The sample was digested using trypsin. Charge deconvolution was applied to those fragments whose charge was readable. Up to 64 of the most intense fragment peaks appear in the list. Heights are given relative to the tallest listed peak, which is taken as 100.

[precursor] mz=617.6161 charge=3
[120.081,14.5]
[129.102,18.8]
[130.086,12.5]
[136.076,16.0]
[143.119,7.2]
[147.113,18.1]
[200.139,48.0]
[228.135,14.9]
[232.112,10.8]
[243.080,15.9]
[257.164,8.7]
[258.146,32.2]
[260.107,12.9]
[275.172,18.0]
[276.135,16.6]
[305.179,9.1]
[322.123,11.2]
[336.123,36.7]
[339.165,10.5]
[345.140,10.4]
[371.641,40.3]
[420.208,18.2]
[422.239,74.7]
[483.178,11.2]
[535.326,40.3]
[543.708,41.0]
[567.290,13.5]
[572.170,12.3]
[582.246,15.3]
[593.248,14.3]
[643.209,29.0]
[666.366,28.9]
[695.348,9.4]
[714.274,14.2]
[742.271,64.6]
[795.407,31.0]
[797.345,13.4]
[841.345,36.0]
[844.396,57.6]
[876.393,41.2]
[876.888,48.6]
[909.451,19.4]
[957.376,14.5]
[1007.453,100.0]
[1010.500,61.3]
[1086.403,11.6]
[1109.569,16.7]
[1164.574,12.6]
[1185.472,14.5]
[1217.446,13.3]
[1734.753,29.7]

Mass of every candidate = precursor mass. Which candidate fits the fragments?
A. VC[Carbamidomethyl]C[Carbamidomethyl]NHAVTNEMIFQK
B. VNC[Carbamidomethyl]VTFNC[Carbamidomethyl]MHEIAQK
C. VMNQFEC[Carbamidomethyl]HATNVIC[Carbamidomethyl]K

Answer: A
Matched b and y ions: 17 for A, 3 for B and 2 for C.

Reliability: 0.99
Fragment ions: 120.081 = Imm-F; 129.102 = y1-H2O; 130.086 = y1-NH3; 147.113 = y1; 232.112 = a2; 258.146 = y2-NH3; 260.107 = b2; 275.172 = y2; 276.135 = FQ internal; 336.123 = b5++; 345.140 = TNE internal; 371.641 = b6++; 422.239 = y3; 483.178 = C[Carbamidomethyl]NHA internal; 535.326 = y4; 572.170 = C[Carbamidomethyl]C[Carbamidomethyl]NH internal; 593.248 = b10++; 666.366 = y5; 742.271 = b6; 795.407 = y6; 841.345 = b7; 876.393 = y14++; 876.888 = y14++ isotope; 909.451 = y7; 1010.500 = y8; 1109.569 = y9; 1185.472 = b10; 1734.753 = y14-NH3